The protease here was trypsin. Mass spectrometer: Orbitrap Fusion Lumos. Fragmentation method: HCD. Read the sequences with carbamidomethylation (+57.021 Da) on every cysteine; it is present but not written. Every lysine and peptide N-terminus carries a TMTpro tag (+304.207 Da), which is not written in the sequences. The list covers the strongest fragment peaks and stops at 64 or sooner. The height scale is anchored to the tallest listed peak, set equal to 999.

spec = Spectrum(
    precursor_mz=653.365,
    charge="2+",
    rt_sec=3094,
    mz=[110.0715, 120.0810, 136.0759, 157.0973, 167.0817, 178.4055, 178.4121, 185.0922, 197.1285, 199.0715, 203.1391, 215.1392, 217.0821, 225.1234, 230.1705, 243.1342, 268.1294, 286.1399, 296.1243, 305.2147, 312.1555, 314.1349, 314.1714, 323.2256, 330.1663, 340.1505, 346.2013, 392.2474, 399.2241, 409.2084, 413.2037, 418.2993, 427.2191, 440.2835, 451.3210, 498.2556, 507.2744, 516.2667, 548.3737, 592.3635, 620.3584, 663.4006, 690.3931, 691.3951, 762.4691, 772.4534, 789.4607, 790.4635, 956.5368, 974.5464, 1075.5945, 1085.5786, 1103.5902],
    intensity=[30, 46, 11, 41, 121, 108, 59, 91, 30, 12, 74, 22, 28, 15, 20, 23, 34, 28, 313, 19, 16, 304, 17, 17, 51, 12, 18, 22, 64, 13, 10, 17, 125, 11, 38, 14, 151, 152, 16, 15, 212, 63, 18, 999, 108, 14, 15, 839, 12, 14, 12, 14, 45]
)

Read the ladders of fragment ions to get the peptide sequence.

The precursor is at m/z 653.365, its charge is 2+, and its neutral mass is 1304.715 Da.

Starting from a proton (1.007), the b series reads from the N-terminus:
b1 392.2474: +391.2401 = S with the terminal +304.21
b2 507.2744: +115.0270 = D
b3 620.3584: +113.0840 = L/I
b4 691.3951: +71.0367 = A
b5 790.4635: +99.0684 = V
b7 974.5464: +184.0829 = possibly P + S
b8 1103.5902: +129.0438 = E
From the final b ion to the whole peptide (MH+ minus water): 184.12 = possibly A + L/I

Combined: SDLAV(184.0829 Da)E(184.12 Da). These steps give only the mass of each gap. Read L as L or I.

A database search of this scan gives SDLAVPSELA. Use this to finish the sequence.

PS weighs 184.085, for the gap of 184.0829.
LA weighs 184.121, for the gap of 184.12.
Peptide mass: 1304.715 Da (calculated).

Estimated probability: 99%
Fragment ions: 691.3951: b4, 790.4635: b5, 296.1243: internal PSE-H2O, 314.1349: internal PSE, 620.3584: b3, 516.2667: y5, 507.2744: b2, 427.2191: internal PSEL, 167.0817: internal PS-H2O, 762.4691: a5, 185.0922: internal PS, 203.1391: y2, 399.2241: internal DLAV, 663.4006: a4, 330.1663: internal SEL, 1103.5902: b8, 157.0973: internal PS-CO, 197.1285: internal VP, 217.0821: internal SE, 243.1342: internal EL, 392.2474: b1, 215.1392: internal EL-CO, 305.2147: intact tag, 314.1714: y3-H2O, 312.1555: internal SEL-H2O, 225.1234: internal EL-H2O, 592.3635: a3, 498.2556: y5-H2O, 974.5464: b7, 772.4534: b5-H2O, 1085.5786: b8-H2O, 956.5368: b7-H2O, 1075.5945: a8, 199.0715: internal SE-H2O, 413.2037: internal VPSE